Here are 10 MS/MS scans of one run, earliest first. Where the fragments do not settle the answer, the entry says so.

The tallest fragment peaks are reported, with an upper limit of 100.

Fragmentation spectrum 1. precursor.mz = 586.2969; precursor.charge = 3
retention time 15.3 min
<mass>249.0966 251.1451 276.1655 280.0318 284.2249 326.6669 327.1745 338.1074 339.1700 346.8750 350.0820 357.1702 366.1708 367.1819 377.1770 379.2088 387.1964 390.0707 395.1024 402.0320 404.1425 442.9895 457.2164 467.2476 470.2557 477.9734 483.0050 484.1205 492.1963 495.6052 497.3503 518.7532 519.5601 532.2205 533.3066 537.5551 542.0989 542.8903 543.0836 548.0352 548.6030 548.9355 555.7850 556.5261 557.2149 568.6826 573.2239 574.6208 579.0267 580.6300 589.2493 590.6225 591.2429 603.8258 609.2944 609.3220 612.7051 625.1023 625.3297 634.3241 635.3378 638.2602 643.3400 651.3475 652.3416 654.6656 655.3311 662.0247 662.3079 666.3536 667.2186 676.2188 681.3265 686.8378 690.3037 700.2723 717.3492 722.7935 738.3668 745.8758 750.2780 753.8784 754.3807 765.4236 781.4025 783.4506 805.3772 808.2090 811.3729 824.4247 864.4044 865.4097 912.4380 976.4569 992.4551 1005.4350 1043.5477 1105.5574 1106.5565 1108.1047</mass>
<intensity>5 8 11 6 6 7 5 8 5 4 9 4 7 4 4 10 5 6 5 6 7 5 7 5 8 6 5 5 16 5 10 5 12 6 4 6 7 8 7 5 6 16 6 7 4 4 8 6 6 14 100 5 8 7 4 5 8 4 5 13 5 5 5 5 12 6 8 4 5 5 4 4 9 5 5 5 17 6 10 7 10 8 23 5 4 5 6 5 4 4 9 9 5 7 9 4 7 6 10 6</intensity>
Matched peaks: 377.1770 = y3 +SDR | 492.1963 = y4 +D | 589.2493 = y5 +P | 717.3492 = y6 +K | 864.4044 = y7 +F | 1105.5574 = y9 +LQ | 753.8784 = y13++ | 548.6030 = y14+++ +H | 379.2088 = b3 +LHQ | 652.3416 = b6 +SSV | 765.4236 = b7 +L | 681.3265 = y12-NH3++ | 634.3241 = b6-H2O | 580.6300 = parent-NH3+++ | 865.4097 = y7 iso1
Best candidate: LHQSSVLQFKPDSDR - 99%

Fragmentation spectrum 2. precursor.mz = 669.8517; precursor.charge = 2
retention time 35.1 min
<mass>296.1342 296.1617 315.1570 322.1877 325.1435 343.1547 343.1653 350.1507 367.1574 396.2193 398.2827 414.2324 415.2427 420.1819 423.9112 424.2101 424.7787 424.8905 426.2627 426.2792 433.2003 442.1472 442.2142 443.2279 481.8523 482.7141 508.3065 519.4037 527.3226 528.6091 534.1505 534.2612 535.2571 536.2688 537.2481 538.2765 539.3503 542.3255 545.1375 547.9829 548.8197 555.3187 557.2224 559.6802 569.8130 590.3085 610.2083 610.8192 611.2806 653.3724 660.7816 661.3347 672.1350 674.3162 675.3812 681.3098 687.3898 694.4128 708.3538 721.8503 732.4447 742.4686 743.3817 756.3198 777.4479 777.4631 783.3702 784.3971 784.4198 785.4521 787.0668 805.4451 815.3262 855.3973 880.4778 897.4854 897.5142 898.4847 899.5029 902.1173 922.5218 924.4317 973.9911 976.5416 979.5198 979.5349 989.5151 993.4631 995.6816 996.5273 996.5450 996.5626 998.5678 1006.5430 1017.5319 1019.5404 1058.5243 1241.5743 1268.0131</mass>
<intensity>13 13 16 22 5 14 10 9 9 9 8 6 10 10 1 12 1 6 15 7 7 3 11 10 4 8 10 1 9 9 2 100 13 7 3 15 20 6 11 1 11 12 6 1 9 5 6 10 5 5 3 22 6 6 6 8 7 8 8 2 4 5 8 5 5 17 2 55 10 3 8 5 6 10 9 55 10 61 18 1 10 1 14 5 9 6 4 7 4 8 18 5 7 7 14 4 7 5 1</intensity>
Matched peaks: 322.1877 = y2 +FR | 534.2612 = y4 +PD | 784.4198 = y6 +IH | 897.4854 = y7 +L | 996.5626 = y8 +V | 343.1653 = b3 +ENV | 555.3187 = b5 +VL | 805.4451 = b7 +IH | 1017.5319 = b9 +PD | 420.1819 = y3-NH3 | 880.4778 = y7-NH3 | 979.5349 = y8-NH3 | 538.2765 = b5-NH3 | 527.3226 = a5 | 777.4631 = a7 | 898.4847 = y7 iso1
Best candidate: ENVVLIHPDFR - 95%

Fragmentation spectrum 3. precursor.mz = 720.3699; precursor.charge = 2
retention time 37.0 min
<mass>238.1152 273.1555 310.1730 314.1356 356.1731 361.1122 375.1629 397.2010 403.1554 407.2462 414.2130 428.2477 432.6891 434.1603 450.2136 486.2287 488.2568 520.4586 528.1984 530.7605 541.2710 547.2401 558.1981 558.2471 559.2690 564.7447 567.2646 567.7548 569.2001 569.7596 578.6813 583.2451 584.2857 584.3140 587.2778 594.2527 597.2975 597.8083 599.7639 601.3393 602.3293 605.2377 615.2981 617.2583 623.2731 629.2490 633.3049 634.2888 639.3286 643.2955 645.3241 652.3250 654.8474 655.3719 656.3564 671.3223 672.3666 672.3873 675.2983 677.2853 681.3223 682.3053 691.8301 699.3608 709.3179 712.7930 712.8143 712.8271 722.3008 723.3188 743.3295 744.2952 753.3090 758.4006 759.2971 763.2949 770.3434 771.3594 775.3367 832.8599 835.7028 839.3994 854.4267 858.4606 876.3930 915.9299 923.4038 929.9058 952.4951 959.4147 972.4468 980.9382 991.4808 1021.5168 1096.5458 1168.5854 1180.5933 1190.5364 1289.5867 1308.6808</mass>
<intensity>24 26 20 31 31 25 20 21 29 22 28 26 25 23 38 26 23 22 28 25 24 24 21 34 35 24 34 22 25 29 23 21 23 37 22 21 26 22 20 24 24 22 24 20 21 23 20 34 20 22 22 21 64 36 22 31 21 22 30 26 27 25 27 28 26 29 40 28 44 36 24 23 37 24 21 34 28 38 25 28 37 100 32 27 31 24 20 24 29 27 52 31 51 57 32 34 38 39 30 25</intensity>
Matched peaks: 310.1730 = y2 +YK | 397.2010 = y3 +S | 639.3286 = y5 +EL | 839.3994 = y7 +AE | 952.4951 = y8 +I | 1180.5933 = y10 +DI | 1308.6808 = y11 +K | 654.8474 = y11++ | 375.1629 = b3 +MKD | 488.2568 = b4 +I | 601.3393 = b5 +I | 672.3666 = b6 +A | 584.3140 = b5-NH3
Best candidate: MKDIIAEELSYK - 99%

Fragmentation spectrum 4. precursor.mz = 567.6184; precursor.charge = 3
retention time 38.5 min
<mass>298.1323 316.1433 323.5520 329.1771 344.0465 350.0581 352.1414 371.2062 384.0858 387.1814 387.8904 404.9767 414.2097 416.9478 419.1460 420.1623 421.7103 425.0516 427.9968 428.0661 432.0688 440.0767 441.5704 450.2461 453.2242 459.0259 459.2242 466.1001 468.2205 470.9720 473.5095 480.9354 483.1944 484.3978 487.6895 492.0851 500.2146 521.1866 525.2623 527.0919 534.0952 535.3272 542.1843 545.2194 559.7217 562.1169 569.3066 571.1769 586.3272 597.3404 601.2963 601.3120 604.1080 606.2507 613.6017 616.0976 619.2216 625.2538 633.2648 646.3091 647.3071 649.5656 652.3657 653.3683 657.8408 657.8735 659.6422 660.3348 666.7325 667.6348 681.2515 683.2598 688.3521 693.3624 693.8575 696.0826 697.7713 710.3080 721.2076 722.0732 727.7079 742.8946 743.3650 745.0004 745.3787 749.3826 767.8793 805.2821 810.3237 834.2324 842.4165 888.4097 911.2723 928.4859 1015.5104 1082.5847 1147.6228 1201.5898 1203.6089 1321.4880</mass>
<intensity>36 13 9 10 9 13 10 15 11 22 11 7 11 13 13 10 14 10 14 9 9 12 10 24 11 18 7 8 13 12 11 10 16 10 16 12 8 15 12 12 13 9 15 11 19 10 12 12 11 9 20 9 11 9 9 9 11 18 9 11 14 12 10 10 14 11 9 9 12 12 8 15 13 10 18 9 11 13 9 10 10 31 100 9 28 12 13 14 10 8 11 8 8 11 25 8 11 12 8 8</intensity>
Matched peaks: 646.3091 = y5 | 743.3650 = y6 +P | 928.4859 = y8 +GK | 1015.5104 = y9 +S | 1201.5898 = y10 +W | 601.3120 = y10++ | 657.8408 = y11++ +I | 693.3624 = y12++ +A | 742.8946 = y13++ +V | 316.1433 = b3 +DTV | 387.1814 = b4 +A | 298.1323 = b3-H2O
Best candidate: DTVAIWSGKPPLC[Carbamidomethyl]EK - 99%

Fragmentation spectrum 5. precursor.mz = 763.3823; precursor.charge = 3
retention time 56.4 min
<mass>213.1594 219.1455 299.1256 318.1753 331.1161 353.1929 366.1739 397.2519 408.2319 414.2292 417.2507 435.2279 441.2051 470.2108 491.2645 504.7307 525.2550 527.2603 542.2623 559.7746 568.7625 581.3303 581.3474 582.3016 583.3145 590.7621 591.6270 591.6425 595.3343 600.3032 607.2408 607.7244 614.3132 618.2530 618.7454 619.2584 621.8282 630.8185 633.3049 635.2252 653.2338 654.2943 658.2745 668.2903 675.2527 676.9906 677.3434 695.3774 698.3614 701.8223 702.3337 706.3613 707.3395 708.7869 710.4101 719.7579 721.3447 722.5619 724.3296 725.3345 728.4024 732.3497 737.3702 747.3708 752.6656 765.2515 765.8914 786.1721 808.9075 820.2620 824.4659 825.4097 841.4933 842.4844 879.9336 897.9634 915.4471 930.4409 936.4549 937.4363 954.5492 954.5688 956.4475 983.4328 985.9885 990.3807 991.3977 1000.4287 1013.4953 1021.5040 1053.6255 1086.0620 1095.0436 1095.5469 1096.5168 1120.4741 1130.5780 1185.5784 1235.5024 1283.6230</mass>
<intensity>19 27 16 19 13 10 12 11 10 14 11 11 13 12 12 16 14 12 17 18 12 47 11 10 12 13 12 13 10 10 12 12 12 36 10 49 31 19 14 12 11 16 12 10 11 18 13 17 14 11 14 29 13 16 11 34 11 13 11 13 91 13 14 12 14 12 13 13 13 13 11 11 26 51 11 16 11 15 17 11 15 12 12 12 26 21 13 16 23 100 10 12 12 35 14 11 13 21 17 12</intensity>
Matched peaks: 397.2519 = y3 +HLK | 581.3474 = y5 +PS | 728.4024 = y6 +F | 841.4933 = y7 +I | 954.5688 = y8 +L | 1053.6255 = y9 +V | 936.4549 = y15++ | 985.9885 = y16++ +V | 1021.5040 = y17++ +A | 1095.0436 = y18++ +F | 318.1753 = b3 +VFA | 417.2507 = b4 +V | 1120.4741 = b9 | 1235.5024 = b10 +D | 618.2530 = b10++ | 724.3296 = b12++ +VL | 710.4101 = y6-H2O | 824.4659 = y7-NH3 | 737.3702 = y12-H2O++ | 470.2108 = b8-H2O++ | 937.4363 = b16-H2O++ | 219.1455 = a2 | 435.2279 = int(PSHL)
Best candidate: VFAVDQHC[Carbamidomethyl]YDVLIFPSHLK - 99%

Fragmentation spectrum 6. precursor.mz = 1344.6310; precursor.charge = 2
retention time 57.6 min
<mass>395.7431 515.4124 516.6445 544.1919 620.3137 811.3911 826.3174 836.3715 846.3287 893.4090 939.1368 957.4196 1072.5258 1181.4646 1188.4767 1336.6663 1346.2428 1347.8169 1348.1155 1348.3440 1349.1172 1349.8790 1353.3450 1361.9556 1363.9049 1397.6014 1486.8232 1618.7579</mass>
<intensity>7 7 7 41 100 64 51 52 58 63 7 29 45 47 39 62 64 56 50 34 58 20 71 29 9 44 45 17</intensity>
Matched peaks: 620.3137 = y6 | 893.4090 = y9 +GTD | 1618.7579 = y18 | 957.4196 = b12 | 826.3174 = b11-H2O | 1397.6014 = b18-H2O
Best candidate: SPGGSSGGEGALIGSGGSPLGLGTDMGGSIR - 60% or anything else - 40%

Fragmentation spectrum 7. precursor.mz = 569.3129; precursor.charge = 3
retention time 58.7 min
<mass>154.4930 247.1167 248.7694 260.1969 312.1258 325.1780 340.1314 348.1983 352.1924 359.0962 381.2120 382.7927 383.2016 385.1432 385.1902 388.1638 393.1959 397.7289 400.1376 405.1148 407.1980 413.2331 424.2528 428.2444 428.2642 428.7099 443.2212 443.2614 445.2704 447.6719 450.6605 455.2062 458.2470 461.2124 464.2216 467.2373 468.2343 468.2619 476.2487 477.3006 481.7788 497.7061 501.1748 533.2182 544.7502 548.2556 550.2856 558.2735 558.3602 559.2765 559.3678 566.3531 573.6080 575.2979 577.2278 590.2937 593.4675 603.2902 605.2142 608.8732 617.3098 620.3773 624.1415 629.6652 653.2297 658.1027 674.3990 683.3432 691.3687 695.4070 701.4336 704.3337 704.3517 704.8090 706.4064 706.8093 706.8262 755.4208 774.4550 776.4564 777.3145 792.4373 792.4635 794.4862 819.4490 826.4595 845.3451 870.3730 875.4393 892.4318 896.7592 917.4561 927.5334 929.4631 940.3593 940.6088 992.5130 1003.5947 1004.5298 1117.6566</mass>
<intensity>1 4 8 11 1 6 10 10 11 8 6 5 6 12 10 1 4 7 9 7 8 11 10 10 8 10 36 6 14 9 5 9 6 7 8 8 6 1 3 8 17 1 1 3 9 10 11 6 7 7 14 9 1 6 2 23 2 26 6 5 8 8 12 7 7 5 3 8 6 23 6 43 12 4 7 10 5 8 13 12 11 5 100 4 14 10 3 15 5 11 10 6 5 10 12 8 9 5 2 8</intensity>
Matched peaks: 260.1969 = y2 +LK | 445.2704 = y4 +QG | 558.3602 = y5 +L | 695.4070 = y6 +H | 792.4635 = y7 +P | 443.2212 = b4 | 590.2937 = b5 +F | 704.3517 = b6 +N | 428.2444 = y4-NH3 | 348.1983 = int(IPH) | 603.2902 = int(PMIFN)
Best candidate: TPMIFNPIPHLQGLK - 99%

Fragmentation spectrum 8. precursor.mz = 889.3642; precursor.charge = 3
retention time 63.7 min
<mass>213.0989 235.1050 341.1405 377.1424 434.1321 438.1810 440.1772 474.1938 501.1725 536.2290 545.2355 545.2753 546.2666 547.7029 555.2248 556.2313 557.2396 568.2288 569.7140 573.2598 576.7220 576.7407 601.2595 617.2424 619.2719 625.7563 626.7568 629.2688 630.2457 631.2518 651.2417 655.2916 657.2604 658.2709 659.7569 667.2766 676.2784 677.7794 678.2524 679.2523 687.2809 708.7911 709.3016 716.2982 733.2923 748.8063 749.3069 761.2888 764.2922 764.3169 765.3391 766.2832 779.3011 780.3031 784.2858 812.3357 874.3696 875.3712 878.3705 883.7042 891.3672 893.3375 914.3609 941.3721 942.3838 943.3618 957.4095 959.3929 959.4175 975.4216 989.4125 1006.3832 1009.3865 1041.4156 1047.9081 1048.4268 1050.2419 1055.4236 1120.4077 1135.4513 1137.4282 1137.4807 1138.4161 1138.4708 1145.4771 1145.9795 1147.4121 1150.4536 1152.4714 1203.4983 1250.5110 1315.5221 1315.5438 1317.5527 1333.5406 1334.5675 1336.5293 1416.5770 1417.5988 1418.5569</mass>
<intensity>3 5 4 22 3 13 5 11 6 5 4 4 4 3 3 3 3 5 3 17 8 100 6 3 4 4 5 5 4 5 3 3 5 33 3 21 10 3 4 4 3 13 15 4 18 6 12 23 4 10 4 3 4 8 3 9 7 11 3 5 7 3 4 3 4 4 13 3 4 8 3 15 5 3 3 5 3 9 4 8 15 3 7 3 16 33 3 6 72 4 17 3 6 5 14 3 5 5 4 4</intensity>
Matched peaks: 438.1810 = y3 +C[Carbamidomethyl]MK | 812.3357 = y6 +C[Carbamidomethyl]TL | 941.3721 = y7 +E | 1055.4236 = y8 +N | 1152.4714 = y9 +P | 576.7407 = y9++ | 1315.5438 = y10 +Y | 658.2709 = y10++ | 1416.5770 = y11 +T | 708.7911 = y11++ | 765.3391 = y12++ +I | 1145.4771 = y19++ | 377.1424 = b3 +DFN | 474.1938 = b4 +P | 573.2598 = b5 +V | 733.2923 = b6 +C[Carbamidomethyl] | 891.3672 = b8 +GT | 1006.3832 = b9 +D | 1137.4282 = b10 +M | 1250.5110 = b11 +I | 1135.4513 = y9-NH3 | 568.2288 = y9-NH3++ | 556.2313 = b5-NH3 | 1120.4077 = b10-NH3 | 1333.5406 = b12-H2O | 235.1050 = a2 | 883.7042 = parent-NH3+++ | 341.1405 = int(PNE) | 434.1321 = int(C[Carbamidomethyl]GTD) | 501.1725 = int(PNEC[Carbamidomethyl]) | 630.2457 = int(PVC[Carbamidomethyl]GTD) | 1145.9795 = y19++ iso1
Best candidate: DFNPVC[Carbamidomethyl]GTDMITYPNEC[Carbamidomethyl]TLC[Carbamidomethyl]MK - 99%

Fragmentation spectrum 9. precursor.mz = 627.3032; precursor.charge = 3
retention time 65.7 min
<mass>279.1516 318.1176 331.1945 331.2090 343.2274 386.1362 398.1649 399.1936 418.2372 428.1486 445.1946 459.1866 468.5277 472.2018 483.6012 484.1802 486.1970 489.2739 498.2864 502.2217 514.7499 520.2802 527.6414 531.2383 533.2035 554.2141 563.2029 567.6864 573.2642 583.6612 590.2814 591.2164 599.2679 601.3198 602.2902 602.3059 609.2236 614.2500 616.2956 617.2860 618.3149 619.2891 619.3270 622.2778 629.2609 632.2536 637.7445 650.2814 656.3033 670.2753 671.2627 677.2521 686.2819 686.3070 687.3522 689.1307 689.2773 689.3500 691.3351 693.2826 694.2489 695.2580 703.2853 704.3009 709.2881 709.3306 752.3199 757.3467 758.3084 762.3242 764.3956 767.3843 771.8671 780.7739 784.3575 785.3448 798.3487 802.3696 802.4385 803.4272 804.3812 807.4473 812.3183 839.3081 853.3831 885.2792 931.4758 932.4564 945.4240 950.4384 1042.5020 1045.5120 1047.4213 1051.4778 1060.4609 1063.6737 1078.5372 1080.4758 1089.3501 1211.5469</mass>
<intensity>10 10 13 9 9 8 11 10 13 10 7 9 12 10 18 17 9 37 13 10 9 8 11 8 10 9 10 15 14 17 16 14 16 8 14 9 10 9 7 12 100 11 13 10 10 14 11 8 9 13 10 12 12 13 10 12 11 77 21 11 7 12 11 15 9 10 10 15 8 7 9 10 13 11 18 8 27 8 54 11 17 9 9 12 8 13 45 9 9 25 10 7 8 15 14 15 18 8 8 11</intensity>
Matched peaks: 331.2090 = y3 +GVR | 418.2372 = y4 +S | 489.2739 = y5 +A | 618.3149 = y6 +E | 689.3500 = y7 +A | 802.4385 = y8 +I | 931.4758 = y9 +E | 1078.5372 = y10 +F | 502.2217 = b4 | 703.2853 = b7 +GSG | 802.3696 = b8 +V | 784.3575 = b8-H2O | 1060.4609 = b10-H2O
Best candidate: WLSDGSGVFEIAEASGVR - 99%

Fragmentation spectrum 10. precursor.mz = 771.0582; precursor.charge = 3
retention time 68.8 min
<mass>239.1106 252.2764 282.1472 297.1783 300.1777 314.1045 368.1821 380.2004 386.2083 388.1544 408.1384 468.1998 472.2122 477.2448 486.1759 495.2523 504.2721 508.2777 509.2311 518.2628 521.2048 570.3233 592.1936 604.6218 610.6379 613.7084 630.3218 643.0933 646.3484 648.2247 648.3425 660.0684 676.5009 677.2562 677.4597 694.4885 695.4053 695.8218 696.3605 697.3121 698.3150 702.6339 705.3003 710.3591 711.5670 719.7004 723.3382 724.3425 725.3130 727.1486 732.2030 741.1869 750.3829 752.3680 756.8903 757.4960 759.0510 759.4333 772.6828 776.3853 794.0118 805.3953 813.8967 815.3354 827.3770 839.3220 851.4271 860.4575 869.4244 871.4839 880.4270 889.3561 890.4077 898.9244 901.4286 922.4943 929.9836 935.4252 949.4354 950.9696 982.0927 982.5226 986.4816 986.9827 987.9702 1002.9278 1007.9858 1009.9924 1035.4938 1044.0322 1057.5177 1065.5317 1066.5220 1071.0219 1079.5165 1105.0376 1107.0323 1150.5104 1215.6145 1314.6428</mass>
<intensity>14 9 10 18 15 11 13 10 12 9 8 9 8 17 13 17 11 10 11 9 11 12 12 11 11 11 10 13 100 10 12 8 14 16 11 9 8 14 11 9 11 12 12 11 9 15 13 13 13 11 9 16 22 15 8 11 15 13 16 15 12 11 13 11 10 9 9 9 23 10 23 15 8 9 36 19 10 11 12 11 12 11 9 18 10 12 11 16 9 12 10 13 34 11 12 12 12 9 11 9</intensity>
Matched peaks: 646.3484 = y6 | 759.4333 = y7 +L | 922.4943 = y8 +Y | 813.8967 = y14++ | 1035.4938 = y18++ | 869.4244 = b8 | 1079.5165 = b10-H2O
Best candidate: LQISQDPSLDYEYLPTMGLK - 90%

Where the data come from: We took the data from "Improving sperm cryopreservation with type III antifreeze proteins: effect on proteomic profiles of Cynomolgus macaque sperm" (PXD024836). Washed sperm were sonicated in lysis buffer, and protein was quantified by BCA and digested with trypsin. Peptides were separated on a 25 cm C18 column with a nanoElute UHPLC and analysed label-free on a timsTOF Pro in PASEF mode. The sample: organism: Macaca fascicularis; material: sperm. Proteins were subjected to digestion with trypsin. The data come from timsTOF Pro.